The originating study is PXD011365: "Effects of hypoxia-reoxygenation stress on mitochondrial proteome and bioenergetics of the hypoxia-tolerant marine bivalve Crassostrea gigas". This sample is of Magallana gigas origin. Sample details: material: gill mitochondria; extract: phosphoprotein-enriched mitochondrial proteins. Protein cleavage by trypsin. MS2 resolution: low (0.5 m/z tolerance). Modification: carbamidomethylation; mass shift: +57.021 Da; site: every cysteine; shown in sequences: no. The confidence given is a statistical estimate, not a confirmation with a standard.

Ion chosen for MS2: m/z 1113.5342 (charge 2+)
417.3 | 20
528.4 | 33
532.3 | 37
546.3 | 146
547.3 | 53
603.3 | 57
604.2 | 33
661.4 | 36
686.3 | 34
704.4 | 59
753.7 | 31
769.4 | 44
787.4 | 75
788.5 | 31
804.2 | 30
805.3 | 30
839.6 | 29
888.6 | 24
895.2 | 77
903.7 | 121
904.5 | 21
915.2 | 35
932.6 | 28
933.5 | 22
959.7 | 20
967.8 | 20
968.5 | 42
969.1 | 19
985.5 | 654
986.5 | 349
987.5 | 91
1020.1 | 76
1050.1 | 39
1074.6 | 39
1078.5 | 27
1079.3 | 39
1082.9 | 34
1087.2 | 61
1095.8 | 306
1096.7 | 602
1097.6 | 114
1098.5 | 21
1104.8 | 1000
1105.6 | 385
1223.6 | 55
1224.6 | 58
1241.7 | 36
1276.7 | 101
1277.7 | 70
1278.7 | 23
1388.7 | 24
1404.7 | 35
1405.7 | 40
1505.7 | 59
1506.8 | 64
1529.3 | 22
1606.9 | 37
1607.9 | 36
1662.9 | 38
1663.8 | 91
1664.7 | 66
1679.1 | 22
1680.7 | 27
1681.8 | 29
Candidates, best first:
#1 QYEQATTQYKPNIDELER (prob. 0.99)
Elemental formula: C96H148N26O35 | Precursor mass error: -2.8 ppm | Matched intensity: 58% | Backbone bonds with an ion: 11 of 17 | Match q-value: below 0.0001
Assignments: p-H2O++ at 1104.8, y8 at 985.5, y8 isotope at 986.5, y4 at 546.3, y15++ at 903.7, y10 at 1276.7, b14-NH3 at 1663.8, y10 isotope at 1277.7, b14-NH3 isotope at 1664.7, y12 isotope at 1506.8, y12 at 1505.7, b6-NH3 at 704.4, b10-NH3 at 1224.6, b5-NH3 at 603.3, b10-H2O at 1223.6, y4 isotope at 547.3, b14-H2O at 1662.9, b4-NH3 at 532.3, y13 at 1606.9, y5 at 661.4, y13 isotope at 1607.9, b10 at 1241.7, y11 at 1404.7, y4-H2O at 528.4, b7-NH3 at 805.3, b14 isotope at 1681.8, y14++ at 839.6, b8-H2O at 932.6, b14 at 1680.7, y7 at 888.6, y3 at 417.3